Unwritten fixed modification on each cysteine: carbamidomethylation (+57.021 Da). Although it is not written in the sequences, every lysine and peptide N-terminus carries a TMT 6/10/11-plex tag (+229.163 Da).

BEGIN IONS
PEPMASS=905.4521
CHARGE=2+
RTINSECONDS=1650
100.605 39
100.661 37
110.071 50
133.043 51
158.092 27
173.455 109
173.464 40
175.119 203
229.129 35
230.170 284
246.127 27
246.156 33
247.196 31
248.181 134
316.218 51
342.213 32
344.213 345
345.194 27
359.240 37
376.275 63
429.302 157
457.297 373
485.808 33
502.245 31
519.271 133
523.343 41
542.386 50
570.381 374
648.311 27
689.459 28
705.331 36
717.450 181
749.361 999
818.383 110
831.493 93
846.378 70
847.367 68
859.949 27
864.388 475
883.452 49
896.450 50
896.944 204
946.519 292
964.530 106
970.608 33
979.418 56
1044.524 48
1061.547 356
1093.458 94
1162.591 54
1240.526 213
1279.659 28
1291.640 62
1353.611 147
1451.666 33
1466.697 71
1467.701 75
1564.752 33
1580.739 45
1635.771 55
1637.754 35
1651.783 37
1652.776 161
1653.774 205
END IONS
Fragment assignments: y1+ (175.119); y2+ (246.156); y3+ (359.240); y4+ (519.271); y5+ (648.311); y6+ (749.361); y7+ (864.388); y8+ (979.418); y9+ (1093.458); y10+ (1240.526); y11+ (1353.611); y12+ (1466.697); b1+ (344.213); b2+ (457.297); b3+ (570.381); b4+ (717.450); b5+ (831.493); b6+ (946.519); b7+ (1061.547); b8+ (1162.591); b9+ (1291.640); b10+ (1451.666); b11+ (1564.752); y1-NH3+ (158.092); y2-NH3+ (229.129); y3-NH3+ (342.213); y4-NH3+ (502.245); y7-H2O+ (846.378); y7-NH3+ (847.367); b7-NH3+ (1044.524); a1+ (316.218); a2+ (429.302); a3+ (542.386); a4+ (689.459); p-H2O++ (896.450); p-NH3++ (896.944); C(cam) immonium (133.043); intact tag (230.170); y12+ isotope (1467.701)
What it could be:
- NLLFNDN(deam)TECLAR (very high, 99%)
Modified residues: deamidation on N7 | Precursor error: -1.8 ppm | Backbone bonds with an ion: 12 of 12

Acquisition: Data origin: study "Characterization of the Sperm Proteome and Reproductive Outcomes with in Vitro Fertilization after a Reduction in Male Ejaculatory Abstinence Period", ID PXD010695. Sample source (organism): Homo sapiens. Sample conditions: material: sperm from semen; clinical group: normal. Digestion protease: trypsin. Acquired on Orbitrap Fusion with HCD.